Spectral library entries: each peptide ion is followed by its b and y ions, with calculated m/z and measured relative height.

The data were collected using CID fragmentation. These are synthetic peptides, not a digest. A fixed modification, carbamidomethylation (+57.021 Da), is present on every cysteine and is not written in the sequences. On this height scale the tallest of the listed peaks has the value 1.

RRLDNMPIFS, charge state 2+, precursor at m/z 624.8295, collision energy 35
	572.308,1.00 b9^2+
	541.320,0.47 b4
	498.774,0.29 b8^2+
	463.255,0.28 y4
	442.232,0.17 b7^2+
	594.296,0.11 y5
	253.118,0.09 y2
	708.339,0.09 y6
	313.210,0.08 b2
	786.404,0.08 b6
	393.706,0.07 b6^2+
	328.185,0.04 b5^2+
	655.363,0.04 b5
	546.779,0.03 y9^2+
	883.457,0.03 b7
	996.541,0.03 b8
	366.202,0.02 y3
	426.294,0.02 b3
	1092.551,0.01 y9

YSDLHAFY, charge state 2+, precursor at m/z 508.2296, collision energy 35
	834.378,1.00 b7
	765.357,0.52 y6
	182.081,0.44 y1
	852.389,0.28 y7
	251.103,0.22 b2
	417.693,0.20 b7^2+
	687.310,0.17 b6
	329.150,0.13 y2
	616.273,0.13 b5
	650.330,0.09 y5
	537.246,0.08 y4
	366.130,0.07 b3
	479.214,0.05 b4
	400.187,0.04 y3
	426.698,0.03 y7^2+
	344.158,0.02 b6^2+

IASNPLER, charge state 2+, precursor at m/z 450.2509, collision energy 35
	393.709,1.00 y7^2+
	715.373,0.59 y6
	514.298,0.28 y4
	185.128,0.19 b2
	175.119,0.13 y1
	386.203,0.10 b4
	272.160,0.07 b3
	628.341,0.07 y5
	725.383,0.07 b7
	786.410,0.07 y7
	358.190,0.06 y6^2+
	304.162,0.03 y2
	417.246,0.03 y3
	314.674,0.01 y5^2+
	483.256,0.01 b5

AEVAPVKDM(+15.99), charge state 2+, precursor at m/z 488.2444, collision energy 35
	605.296,1.00 y5
	371.193,0.45 b4
	676.333,0.36 y6
	300.155,0.33 b3
	775.402,0.24 y7
	201.087,0.23 b2
	303.152,0.14 y5^2+
	388.205,0.11 y7^2+
	409.175,0.05 y3
	567.314,0.04 b6
	810.436,0.04 b8
	166.053,0.03 y1
	405.721,0.03 b8^2+
	452.726,0.02 y8^2+
	468.245,0.02 b5
	508.244,0.02 y4
	695.409,0.02 b7
	281.080,0.01 y2

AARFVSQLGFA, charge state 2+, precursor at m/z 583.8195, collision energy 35
	539.296,1.00 b10^2+
	930.516,0.30 b9
	873.494,0.27 b8
	545.319,0.20 b5
	465.761,0.16 b9^2+
	622.320,0.14 y6
	760.410,0.14 b7
	407.229,0.10 y4
	237.123,0.08 y2
	294.145,0.07 y3
	632.352,0.05 b6
	437.251,0.03 b8^2+
	535.287,0.03 y5
	868.456,0.03 y8
	299.183,0.02 b3
	446.251,0.02 b4
	512.782,0.01 y9^2+
	548.301,0.01 y10^2+

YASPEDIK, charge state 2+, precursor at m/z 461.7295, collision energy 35
	688.351,1.00 y6
	235.108,0.43 b2
	601.319,0.26 y5
	260.197,0.21 y2
	322.140,0.16 b3
	663.262,0.15 b6
	344.679,0.07 y6^2+
	759.388,0.06 y7
	776.346,0.02 b7

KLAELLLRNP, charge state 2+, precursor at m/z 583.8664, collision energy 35
	526.335,1.00 b9^2+
	925.547,0.58 y8
	1038.631,0.39 y9
	612.383,0.35 y5
	499.299,0.34 y4
	469.313,0.31 b8^2+
	937.619,0.29 b8
	725.467,0.27 y6
	386.215,0.25 y3
	555.350,0.25 b5
	854.509,0.19 y7
	668.434,0.16 b6
	781.518,0.15 b7
	1051.662,0.10 b9
	519.819,0.08 y9^2+
	242.186,0.06 b2
	427.758,0.06 y7^2+
	442.266,0.06 b4
	230.114,0.05 y2
	313.223,0.05 b3
	391.263,0.03 b7^2+
	278.179,0.02 b5^2+

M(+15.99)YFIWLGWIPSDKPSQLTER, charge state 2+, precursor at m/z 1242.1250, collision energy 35
	1257.643,1.00 y11
	958.532,0.41 y8
	1613.828,0.38 y14
	1370.727,0.27 y12
	1226.607,0.21 b9
	1113.523,0.20 b8
	830.437,0.16 y7
	1726.912,0.12 y15
	1556.807,0.11 y13
	956.999,0.09 y16^2+
	927.443,0.07 b7
	1912.992,0.07 y16
	863.960,0.05 y15^2+
	870.422,0.05 b6
	1087.076,0.05 y18^2+
	458.174,0.04 b3
	757.338,0.04 b5
	1013.541,0.04 y17^2+
	1073.559,0.04 y9
	1160.591,0.04 y10
	1168.607,0.04 y19^2+
	1525.718,0.04 b12
	571.258,0.02 b4
	733.384,0.02 y6
	1090.548,0.02 b18^2+

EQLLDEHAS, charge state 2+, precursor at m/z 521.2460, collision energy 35
	558.215,1.00 y5
	671.299,0.27 y6
	784.384,0.17 y7
	443.188,0.15 y4
	314.146,0.04 y3
	392.695,0.04 y7^2+
	484.277,0.04 b4
	258.108,0.03 b2
	456.725,0.03 y8^2+
	468.725,0.03 b8^2+
	371.193,0.02 b3
	599.304,0.02 b5

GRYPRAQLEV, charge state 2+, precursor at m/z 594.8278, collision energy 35
	536.288,1.00 b9^2+
	812.462,0.94 y7
	975.526,0.50 y8
	471.767,0.31 b8^2+
	214.130,0.19 b2
	406.735,0.19 y7^2+
	415.225,0.19 b7^2+
	315.677,0.12 b5^2+
	360.213,0.12 y3
	377.193,0.12 b3
	566.317,0.12 y9^2+
	351.196,0.06 b6^2+
	630.347,0.06 b5